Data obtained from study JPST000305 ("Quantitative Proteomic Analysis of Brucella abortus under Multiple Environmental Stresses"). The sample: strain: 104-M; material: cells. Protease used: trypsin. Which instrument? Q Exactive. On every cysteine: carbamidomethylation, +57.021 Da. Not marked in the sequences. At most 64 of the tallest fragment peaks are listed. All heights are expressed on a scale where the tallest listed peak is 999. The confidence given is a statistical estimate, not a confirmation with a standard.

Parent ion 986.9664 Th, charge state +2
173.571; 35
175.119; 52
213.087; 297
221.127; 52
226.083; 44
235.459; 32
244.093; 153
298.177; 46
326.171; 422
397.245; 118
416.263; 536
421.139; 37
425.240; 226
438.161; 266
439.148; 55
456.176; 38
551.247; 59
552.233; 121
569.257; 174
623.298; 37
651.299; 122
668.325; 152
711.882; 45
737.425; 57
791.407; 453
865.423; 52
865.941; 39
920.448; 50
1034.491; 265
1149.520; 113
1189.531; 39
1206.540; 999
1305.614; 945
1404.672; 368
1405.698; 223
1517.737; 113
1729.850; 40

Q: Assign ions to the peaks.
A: 175.119 is y1; 213.087 is int. PD; 226.083 is b2-H2O; 244.093 is b2; 326.171 is int. PDL; 416.263 is y4; 425.240 is int. PDLV; 438.161 is b4-H2O; 439.148 is b4-NH3; 456.176 is b4; 551.247 is b5-H2O; 552.233 is b5-NH3; 569.257 is b5; 651.299 is b6-NH3; 668.325 is b6; 791.407 is y7; 865.423 is y16++; 920.448 is y8; 1034.491 is y9; 1149.520 is y10; 1206.540 is y11; 1305.614 is y12; 1404.672 is y13; 1729.850 is y16

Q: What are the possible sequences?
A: ENPDLVVGDNEPYDGALR
Confidence in the match: 99%
Not ruled out: -

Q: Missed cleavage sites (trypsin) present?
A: No site was missed.

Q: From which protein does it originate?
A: N-formylglutamate amidohydrolase (BruAb1_1735, Q57BD1), residues 220 to 237.

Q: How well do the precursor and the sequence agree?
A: Theoretical m/z 986.9660; mass error +0.4 ppm.

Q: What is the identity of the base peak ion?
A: The peak at m/z 1206.540 belongs to y11, i.e. the last 11 residues (GDNEPYDGALR), charge 1+.